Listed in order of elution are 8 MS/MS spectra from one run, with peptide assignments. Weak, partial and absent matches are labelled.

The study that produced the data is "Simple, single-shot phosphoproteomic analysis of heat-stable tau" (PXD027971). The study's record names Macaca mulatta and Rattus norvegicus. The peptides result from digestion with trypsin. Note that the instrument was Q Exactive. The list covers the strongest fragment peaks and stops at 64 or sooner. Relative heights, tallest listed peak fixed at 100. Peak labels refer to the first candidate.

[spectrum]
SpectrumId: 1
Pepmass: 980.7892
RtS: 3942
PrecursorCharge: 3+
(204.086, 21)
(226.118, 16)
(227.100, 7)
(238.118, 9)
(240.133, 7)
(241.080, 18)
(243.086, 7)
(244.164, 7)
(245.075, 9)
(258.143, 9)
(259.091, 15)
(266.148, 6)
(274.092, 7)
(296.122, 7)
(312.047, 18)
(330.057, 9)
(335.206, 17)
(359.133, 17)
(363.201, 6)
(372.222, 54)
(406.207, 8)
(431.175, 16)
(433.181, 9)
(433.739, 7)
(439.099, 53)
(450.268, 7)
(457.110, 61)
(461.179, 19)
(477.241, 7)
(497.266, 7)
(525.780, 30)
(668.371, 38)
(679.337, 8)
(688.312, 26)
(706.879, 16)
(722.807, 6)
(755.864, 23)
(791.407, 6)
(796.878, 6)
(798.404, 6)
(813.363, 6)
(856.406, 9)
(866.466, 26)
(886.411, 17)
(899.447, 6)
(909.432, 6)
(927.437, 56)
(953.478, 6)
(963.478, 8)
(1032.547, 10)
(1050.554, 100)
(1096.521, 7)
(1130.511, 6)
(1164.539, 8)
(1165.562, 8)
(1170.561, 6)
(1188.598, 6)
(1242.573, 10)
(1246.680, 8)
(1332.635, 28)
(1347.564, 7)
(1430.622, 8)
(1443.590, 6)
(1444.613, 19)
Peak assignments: y3 +PQK at 372.222, y6 +PAQ at 668.371, y8 +PT at 866.466, y8(2+) at 433.739, y10 +PS at 1050.554, y10(2+) at 525.780, y12 +PV at 1246.680, y14(2+) +PS(ph) at 755.864, b4 at 431.175, b6 +KE at 688.312, b8 +PA at 856.406, b9 +A at 927.437, b14 at 1430.622, y2-17 at 258.143, y10-18 at 1032.547, y14-98(2+) at 706.879, b9-18 at 909.432, b12-98 at 1164.539, b14-98 at 1332.635, a9 at 899.447, internal-QP at 226.118, internal-EP at 227.100, internal-PAA at 240.133, internal-EE-18 at 241.080, internal-EE at 259.091, internal-PAP at 266.148, internal-PS(ph)PV at 461.179
Ranking:
  TAEEKEPAAPAS(ph)PAPS(ph)PVPSPTPAQPQK	0.90

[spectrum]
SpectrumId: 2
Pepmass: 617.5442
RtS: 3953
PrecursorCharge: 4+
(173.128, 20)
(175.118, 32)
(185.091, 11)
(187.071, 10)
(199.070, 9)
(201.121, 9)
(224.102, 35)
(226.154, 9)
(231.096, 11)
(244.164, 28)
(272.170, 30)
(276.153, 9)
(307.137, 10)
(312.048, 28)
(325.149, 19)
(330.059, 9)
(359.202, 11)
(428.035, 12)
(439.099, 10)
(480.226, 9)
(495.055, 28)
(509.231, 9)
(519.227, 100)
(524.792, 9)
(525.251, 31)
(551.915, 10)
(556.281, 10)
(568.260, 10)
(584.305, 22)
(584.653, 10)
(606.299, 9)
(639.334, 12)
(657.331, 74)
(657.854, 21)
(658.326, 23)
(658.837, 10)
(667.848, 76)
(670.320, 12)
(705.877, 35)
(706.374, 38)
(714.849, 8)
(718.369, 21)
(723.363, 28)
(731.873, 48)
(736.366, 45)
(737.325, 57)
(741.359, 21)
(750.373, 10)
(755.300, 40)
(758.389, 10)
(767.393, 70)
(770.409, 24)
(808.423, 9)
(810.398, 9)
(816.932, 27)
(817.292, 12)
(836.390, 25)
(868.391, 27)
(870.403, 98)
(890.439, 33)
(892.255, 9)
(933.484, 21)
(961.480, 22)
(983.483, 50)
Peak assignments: y1 +R at 175.118, y2 +P at 272.170, y9(2+) at 524.792, y11(2+) +TQ at 639.334, y12(2+) +G at 667.848, y13(2+) +Q at 731.873, y14(2+) +A at 767.393, y15(2+) +V at 816.932, y12-18(2+) at 658.837, y13-17(2+) at 723.363, y14-18(2+) at 758.389, y15-17(2+) at 808.423, b3-98 at 224.102, b4-98 at 325.149, b6-98 at 509.231, b8-98 at 737.325, b8-18 at 817.292, b9-98 at 836.390
Ranking:
  S(ph)PGTPSPMVAQGTQTPHRPSTPR	0.45
  SPGT(ph)PSPMVAQGTQTPHRPSTPR	0.30
  SPGTPS(ph)PMVAQGTQTPHRPSTPR	0.20

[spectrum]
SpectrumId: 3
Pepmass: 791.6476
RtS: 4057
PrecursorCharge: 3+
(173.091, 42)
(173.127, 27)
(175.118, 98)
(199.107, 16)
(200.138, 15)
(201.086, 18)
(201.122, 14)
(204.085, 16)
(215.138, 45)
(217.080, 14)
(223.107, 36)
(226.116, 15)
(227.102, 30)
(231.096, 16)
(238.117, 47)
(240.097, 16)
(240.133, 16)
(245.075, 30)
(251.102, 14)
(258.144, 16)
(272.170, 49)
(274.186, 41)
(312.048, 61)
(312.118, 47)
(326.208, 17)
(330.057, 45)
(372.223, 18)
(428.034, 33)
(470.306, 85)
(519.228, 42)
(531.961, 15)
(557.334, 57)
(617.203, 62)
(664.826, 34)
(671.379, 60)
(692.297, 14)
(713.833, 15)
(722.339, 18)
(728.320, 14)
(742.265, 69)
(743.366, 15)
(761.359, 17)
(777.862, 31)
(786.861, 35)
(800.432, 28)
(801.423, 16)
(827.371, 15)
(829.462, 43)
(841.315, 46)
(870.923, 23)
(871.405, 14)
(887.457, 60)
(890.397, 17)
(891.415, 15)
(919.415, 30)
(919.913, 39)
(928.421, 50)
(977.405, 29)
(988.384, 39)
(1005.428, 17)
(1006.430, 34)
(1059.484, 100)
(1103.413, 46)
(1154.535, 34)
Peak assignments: y1 +R at 175.118, y2 +V at 274.186, y4 +PV at 470.306, y5 +S at 557.334, y6 +N at 671.379, y7 +E at 800.432, y8 +S at 887.457, b8 at 988.384, b9 +D at 1103.413, b6-18 at 742.265, b7-98 at 761.359, b7-18 at 841.315, b8-98 at 890.397, b9-98 at 1005.428
Ranking:
  RASYDS(ph)VEDSS(ph)ESENSPVVR	0.45
  RAS(ph)YDSVEDSS(ph)ESENSPVVR	0.25
  RASYDS(ph)VEDS(ph)SESENSPVVR	0.20
  RAS(ph)YDSVEDS(ph)SESENSPVVR	0.10

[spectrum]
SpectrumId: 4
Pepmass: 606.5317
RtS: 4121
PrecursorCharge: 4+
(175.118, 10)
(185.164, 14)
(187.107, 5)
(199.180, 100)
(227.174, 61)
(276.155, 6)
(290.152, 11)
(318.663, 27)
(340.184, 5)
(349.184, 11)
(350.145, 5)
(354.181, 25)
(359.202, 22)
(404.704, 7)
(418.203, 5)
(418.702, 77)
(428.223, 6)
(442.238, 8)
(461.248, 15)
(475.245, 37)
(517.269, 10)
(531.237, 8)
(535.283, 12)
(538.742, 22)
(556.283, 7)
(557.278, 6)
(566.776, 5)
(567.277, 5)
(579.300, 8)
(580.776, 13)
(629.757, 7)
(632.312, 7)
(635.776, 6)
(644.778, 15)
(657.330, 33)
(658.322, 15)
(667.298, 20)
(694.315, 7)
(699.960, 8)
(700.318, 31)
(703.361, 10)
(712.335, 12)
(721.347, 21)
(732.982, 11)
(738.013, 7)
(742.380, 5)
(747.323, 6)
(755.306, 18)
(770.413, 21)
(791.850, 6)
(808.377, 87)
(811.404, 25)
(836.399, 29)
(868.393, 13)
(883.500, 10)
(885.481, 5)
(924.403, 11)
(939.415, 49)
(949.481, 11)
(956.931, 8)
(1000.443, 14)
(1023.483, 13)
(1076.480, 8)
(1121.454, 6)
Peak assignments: y1 +R at 175.118, y3 +SS at 349.184, y5 +SV at 535.283, y7 +DA at 721.347, y8 +S at 808.377, y9 +M at 939.415, y10 +H at 1076.480, y10(2+) at 538.742, y12(2+) +PD at 644.778, y19(3+) at 699.960, y20(3+) +V at 732.982, b2 +IL at 227.174, y5-18 at 517.269, y12-18(2+) at 635.776, y15-98(2+) at 791.850, y18-98(2+) at 956.931, y19-98(2+) at 1000.443, a2 at 199.180, internal-VS at 187.107, internal-PDH at 350.145, internal-SSSR at 418.203, internal-SSRP at 428.223
Ranking:
  ILVSSSRPQS(ph)PDHMSDASVSSR	0.85
  ILVSS(ph)SRPQSPDHMSDASVSSR	0.05
  ILVSSS(ph)RPQSPDHMSDASVSSR	0.05

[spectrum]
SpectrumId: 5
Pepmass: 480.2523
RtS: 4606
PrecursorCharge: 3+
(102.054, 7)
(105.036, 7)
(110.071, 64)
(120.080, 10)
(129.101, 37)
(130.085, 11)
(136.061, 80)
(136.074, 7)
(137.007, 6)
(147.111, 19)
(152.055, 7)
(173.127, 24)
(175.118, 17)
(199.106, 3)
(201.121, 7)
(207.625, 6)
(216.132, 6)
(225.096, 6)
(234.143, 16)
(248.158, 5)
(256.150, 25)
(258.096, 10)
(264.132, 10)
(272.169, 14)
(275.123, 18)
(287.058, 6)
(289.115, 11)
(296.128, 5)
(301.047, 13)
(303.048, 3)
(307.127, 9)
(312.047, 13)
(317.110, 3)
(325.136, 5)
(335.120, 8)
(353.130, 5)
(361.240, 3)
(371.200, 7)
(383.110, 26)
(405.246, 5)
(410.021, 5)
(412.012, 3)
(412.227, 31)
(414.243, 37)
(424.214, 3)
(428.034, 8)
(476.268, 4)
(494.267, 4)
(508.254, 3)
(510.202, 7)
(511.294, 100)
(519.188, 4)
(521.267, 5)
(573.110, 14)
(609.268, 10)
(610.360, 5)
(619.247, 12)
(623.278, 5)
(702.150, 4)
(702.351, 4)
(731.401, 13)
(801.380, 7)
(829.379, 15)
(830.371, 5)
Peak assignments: y1 +R at 175.118, y4 +PAA at 414.243, y4(2+) at 207.625, y5 +P at 511.294, y5(2+) at 256.150, y6 +V at 610.360, b5 at 619.247, b7 +PL at 829.379, y5-17 at 494.267, b4-98 at 424.214, b5-98 at 521.267, b7-98 at 731.401, a7 at 801.380, internal-PPPL at 405.246, imm(E) at 102.054
Ranking:
  KES(ph)PPPLVPPAAR	0.99

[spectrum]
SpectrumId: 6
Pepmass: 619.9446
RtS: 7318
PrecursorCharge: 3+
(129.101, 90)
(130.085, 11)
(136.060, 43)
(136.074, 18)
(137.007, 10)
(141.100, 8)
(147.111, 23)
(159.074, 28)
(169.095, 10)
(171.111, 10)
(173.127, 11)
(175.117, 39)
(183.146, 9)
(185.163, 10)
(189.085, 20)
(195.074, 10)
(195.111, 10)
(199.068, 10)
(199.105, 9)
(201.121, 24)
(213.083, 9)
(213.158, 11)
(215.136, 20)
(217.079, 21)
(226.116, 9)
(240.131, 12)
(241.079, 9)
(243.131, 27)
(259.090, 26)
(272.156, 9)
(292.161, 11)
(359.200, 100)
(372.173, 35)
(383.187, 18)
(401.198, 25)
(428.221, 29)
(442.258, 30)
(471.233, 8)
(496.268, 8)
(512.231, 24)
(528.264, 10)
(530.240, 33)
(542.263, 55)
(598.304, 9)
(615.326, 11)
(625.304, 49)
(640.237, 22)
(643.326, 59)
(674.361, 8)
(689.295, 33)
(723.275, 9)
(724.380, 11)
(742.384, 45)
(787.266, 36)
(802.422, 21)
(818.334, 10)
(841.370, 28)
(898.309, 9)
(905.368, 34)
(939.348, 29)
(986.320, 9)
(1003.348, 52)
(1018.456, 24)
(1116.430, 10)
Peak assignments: y1 +R at 175.117, y3 +PS at 359.200, y5 +NS(ph) at 640.237, y6 +M(ox) at 787.266, y8 +SE at 1003.348, y9 +L at 1116.430, b2 +TG at 159.074, b3 +L at 272.156, b4 +E at 401.198, b5 +E at 530.240, b6 +L at 643.326, b7 +V at 742.384, y4-98 at 428.221, y5-98 at 542.263, y6-98 at 689.295, y6-64 at 723.275, y7-98 at 818.334, y7-18 at 898.309, y8-98 at 905.368, y8-64 at 939.348, y8-17 at 986.320, y9-98 at 1018.456, y14-18(2+) at 841.370, b4-18 at 383.187, b5-18 at 512.231, b6-18 at 625.304, b7-18 at 724.380, a6 at 615.326, internal-GL at 171.111, internal-LS-28 at 173.127, internal-LV-28 at 185.163, internal-SE-28 at 189.085, internal-SE-18 at 199.068, internal-LS at 201.121, internal-LV at 213.158, internal-LE-28 at 215.136, internal-SE at 217.079, internal-EE-18 at 241.079, internal-LE at 243.131, internal-EE at 259.090, internal-LEE at 372.173
Ranking:
  TGLEELVLSEM(ox)NS(ph)PSR	0.90

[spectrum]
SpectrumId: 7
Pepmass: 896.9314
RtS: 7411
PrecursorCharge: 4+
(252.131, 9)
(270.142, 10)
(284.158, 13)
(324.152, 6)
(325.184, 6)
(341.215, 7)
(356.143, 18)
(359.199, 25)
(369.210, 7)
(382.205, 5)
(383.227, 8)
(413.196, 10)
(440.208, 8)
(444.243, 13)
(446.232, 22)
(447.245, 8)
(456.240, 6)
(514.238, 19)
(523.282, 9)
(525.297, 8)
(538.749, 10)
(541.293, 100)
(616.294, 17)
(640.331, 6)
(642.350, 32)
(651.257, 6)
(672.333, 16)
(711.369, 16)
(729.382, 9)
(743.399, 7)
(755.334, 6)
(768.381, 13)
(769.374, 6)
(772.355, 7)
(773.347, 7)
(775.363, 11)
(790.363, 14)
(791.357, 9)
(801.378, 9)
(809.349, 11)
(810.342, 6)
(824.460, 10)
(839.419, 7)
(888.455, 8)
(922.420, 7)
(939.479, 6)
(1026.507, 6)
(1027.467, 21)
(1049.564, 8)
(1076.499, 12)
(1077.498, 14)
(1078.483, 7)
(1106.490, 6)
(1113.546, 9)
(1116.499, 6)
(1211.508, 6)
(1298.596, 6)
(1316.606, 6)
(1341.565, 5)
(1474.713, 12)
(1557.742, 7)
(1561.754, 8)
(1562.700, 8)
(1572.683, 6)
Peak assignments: y3 +PSR at 359.199, y4 +S at 446.232, y6 +PV at 642.350, y7 +S(ph) at 809.349, y8 +I at 922.420, y11 +SSD at 1211.508, y14 +PTY at 1572.683, y20(2+) at 1078.483, b8 at 790.363, b13 at 1316.606, b15 +LQ at 1557.742, y7-98 at 711.369, y8-98 at 824.460, y9-98 at 939.479, y10-98 at 1026.507, y10-18 at 1106.490, y11-98 at 1113.546, y14-98 at 1474.713, y15-98 at 1561.754, b8-18 at 772.355, b8-17 at 773.347, b13-18 at 1298.596, internal-PTA-18 at 252.131, internal-PTA at 270.142, internal-VSP at 284.158, internal-PVQ at 325.184, internal-PTAV at 369.210, internal-NAPV at 382.205, internal-PVQD at 440.208, internal-PTAVS at 456.240, internal-PTYSSD at 651.257
Ranking:
  SSPGLYNAPVQDSLQPTAVSPTYSSDIS(ph)PVSPSR	0.90

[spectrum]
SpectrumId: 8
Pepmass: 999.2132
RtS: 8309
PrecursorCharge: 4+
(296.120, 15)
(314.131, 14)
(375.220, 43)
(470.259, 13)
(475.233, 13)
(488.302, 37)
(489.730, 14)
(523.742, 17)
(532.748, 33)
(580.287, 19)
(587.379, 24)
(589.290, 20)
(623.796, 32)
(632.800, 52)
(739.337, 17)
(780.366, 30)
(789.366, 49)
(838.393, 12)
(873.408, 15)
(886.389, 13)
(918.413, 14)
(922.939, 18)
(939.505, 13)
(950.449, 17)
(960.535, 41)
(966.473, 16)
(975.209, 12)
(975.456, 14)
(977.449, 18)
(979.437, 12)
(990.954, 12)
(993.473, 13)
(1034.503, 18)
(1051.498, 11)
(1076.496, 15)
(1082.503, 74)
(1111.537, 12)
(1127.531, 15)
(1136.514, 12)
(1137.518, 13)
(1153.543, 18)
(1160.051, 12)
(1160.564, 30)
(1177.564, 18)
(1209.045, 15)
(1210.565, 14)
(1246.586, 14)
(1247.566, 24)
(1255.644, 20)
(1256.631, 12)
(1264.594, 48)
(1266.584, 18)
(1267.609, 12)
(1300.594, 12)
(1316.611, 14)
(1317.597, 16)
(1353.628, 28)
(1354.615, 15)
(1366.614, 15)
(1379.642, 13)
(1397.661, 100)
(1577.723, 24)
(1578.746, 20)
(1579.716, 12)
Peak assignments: y3 +IDK at 375.220, y4 +I at 488.302, y5 +V at 587.379, y8 +PFE at 960.535, y9 +S(ph) at 1127.531, y11 +PE at 1353.628, y21(2+) at 1209.045, b6 at 739.337, b8 +TH at 977.449, b9(2+) +S at 532.748, b10 +L at 1177.564, b10(2+) at 589.290, b11 +S at 1264.594, b11(2+) at 632.800, b14 +PSE at 1577.723, b14(2+) at 789.366, b16(2+) +PA at 873.408, b17(2+) +V at 922.939, b20(2+) +ASV at 1051.498, y11-98 at 1255.644, y17-98(2+) at 990.954, y20-98(2+) at 1111.537, y21-98(2+) at 1160.051, y24-98(2+) at 1316.611, b9-18(2+) at 523.742, b10-17 at 1160.564, b10-18(2+) at 580.287, b11-18 at 1246.586, b11-17 at 1247.566, b11-18(2+) at 623.796, b14-18(2+) at 780.366, b19-17(2+) at 993.473, internal-PSE-18 at 296.120, internal-PSE at 314.131
Ranking:
  KAEHIC(cam)THSLSPSEPAVASVEKDS(ph)PES(ph)PFEVIIDK	0.80
  KAEHIC(cam)THSLSPSEPAVAS(ph)VEKDSPES(ph)PFEVIIDK	0.10